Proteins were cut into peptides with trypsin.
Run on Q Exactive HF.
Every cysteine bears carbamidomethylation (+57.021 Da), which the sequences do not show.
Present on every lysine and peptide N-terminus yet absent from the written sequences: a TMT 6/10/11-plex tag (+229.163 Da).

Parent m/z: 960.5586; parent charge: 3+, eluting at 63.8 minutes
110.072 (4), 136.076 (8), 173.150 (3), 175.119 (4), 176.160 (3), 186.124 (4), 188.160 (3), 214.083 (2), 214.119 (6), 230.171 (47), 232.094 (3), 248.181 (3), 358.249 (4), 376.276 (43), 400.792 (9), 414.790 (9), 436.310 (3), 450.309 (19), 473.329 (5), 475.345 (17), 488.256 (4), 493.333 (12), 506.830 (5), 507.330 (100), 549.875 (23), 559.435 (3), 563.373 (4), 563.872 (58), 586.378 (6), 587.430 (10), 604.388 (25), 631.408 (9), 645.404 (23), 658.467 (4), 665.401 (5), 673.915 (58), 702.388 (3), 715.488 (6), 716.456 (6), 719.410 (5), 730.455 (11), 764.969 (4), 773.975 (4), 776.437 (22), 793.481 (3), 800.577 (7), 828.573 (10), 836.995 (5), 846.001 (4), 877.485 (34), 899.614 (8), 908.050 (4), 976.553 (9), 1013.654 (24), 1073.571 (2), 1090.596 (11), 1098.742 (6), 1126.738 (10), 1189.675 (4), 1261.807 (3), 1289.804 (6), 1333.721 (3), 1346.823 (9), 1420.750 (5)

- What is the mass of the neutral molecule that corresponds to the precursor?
  In daltons, 2878.654, from (m/z − 1.00728) × 3.

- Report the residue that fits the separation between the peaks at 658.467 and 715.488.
  The gap is 57.021, which matches glycine (G), residue mass 57.021.

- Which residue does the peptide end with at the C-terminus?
  Residue: lysine (K).

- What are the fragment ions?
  [(376.276, "y1+"), (475.345, "y2+"), (604.388, "y3+"), (719.410, "y4+"), (776.437, "y5+"), (877.485, "y6+"), (976.553, "y7+"), (1090.596, "y8+"), (1189.675, "y9+"), (1333.721, "y11+"), (1420.750, "y12+"), (587.430, "b1+"), (658.467, "b2+"), (715.488, "b3+"), (358.249, "b3++"), (828.573, "b4+"), (414.790, "b4++"), (899.614, "b5+"), (450.309, "b5++"), (1013.654, "b6+"), (507.330, "b6++"), (1126.738, "b7+"), (563.872, "b7++"), (1289.804, "b8+"), (645.404, "b8++"), (1346.823, "b9+"), (673.915, "b9++"), (730.455, "b10++"), (773.975, "b11++"), (846.001, "b13++"), (586.378, "y3-H2O+"), (702.388, "y4-NH3+"), (1073.571, "y8-NH3+"), (665.401, "b9-NH3++"), (764.969, "b11-H2O++"), (793.481, "b12-H2O++"), (836.995, "b13-H2O++"), (559.435, "a1+"), (800.577, "a4+"), (1098.742, "a7+"), (1261.807, "a8+"), (186.124, "VN-CO internal"), (214.083, "SGS-H2O internal"), (214.119, "VN internal"), (232.094, "SGS internal"), (136.076, "imm(Y)"), (230.171, "intact tag")]

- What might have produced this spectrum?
  KAGLANLYGISGSVNVTGDEVK
Estimated probability: 99%
Could also be: nothing close